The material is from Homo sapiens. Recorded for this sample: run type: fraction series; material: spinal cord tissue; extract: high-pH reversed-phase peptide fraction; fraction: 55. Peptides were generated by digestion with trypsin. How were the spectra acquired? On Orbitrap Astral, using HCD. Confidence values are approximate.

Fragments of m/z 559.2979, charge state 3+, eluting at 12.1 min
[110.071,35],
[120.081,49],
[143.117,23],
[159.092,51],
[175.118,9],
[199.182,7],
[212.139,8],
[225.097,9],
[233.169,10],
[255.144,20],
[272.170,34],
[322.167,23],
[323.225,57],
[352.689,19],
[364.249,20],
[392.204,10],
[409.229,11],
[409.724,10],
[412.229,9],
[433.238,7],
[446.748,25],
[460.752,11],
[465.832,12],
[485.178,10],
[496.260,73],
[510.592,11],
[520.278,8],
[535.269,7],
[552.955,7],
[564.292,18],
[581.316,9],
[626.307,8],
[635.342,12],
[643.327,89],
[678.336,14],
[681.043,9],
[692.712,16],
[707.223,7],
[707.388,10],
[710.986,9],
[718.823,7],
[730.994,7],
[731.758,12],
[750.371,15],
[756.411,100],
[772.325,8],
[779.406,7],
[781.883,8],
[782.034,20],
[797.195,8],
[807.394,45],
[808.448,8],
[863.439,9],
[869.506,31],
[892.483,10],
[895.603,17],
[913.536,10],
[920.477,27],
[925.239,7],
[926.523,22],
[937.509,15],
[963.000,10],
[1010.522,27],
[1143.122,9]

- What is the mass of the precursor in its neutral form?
  1674.872 Da, the result of (m/z minus 1.00728) times 3.

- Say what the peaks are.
  - immonium H, 110.07
- immonium F, 120.08
- immonium W, 159.09
- y1, 175.12
- internal SH, 225.10
- y2-NH3, 255.14
- y2, 272.17
- y5++, 322.17
- y3-NH3, 392.20
- y3, 409.23
- y4, 496.26
- b3, 564.29
- y5-NH3, 626.31
- y5, 643.33
- b4, 750.37
- y6, 756.41
- b5, 807.39
- a6, 892.48
- b6, 920.48
- y8, 926.52

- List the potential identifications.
  [TMTpro]-GDSWGILFSHPR, firm, 99%

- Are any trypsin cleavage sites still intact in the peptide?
  None.

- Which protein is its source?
  Peroxiredoxin-6 (PRDX6, P30041), residues 30 to 41.

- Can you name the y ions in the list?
  y1, y2, y3, y4, y5, y6 and y8.

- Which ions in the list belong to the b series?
  b3, b4, b5 and b6.